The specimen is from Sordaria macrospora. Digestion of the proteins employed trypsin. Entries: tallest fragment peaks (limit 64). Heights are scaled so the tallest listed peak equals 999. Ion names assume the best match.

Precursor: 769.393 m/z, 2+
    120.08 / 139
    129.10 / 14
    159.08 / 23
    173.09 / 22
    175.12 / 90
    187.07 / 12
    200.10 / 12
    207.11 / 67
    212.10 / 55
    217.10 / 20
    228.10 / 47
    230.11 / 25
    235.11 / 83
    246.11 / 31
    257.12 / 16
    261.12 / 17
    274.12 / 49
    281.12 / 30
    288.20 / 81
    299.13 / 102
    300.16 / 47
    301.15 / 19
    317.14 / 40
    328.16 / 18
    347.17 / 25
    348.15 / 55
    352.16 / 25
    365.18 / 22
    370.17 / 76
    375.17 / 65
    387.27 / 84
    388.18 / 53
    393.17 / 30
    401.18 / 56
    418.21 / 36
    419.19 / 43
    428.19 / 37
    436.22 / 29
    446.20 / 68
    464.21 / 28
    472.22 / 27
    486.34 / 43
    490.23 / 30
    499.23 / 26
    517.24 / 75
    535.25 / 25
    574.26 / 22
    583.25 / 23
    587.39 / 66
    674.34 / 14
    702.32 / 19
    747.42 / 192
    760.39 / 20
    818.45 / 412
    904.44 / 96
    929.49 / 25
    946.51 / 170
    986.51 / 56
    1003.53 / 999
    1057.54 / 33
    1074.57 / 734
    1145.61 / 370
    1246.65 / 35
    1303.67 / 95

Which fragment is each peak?
y1 +R at 175.12, y2 +L at 288.20, y3 +V at 387.27, y4 +V at 486.34, y5 +T at 587.39, y6 +C[Carbamidomethyl] at 747.42, y7 +A at 818.45, y8 +Q at 946.51, y9 +G at 1003.53, y10 +A at 1074.57, y11 +A at 1145.61, y12 +T at 1246.65, y13 +G at 1303.67, b2 +FS at 235.11, b4 +GT at 393.17, b5 +A at 464.21, b6 +A at 535.25, y8-NH3 at 929.49, y9-NH3 at 986.51, y10-NH3 at 1057.54, b2-H2O at 217.10, b3-H2O at 274.12, b4-H2O at 375.17, b5-H2O at 446.20, b6-H2O at 517.24, b7-H2O at 574.26, b8-H2O at 702.32, a2 at 207.11, a4 at 365.18, a5 at 436.22, precursor-H2O++ at 760.39, int(GT) at 159.08, int(TA) at 173.09, int(QA) at 200.10, int(GTA-H2O) at 212.10, int(SGT-H2O) at 228.10, int(GTA) at 230.11, int(SGT) at 246.11, int(AGQ) at 257.12, int(SGTA) at 317.14, int(AAGQ) at 328.16, imm(F) at 120.08

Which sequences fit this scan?
FSGTAAGQAC[Carbamidomethyl]TVVLR
Reliability: very high, 99%
Lower-ranked matches: none found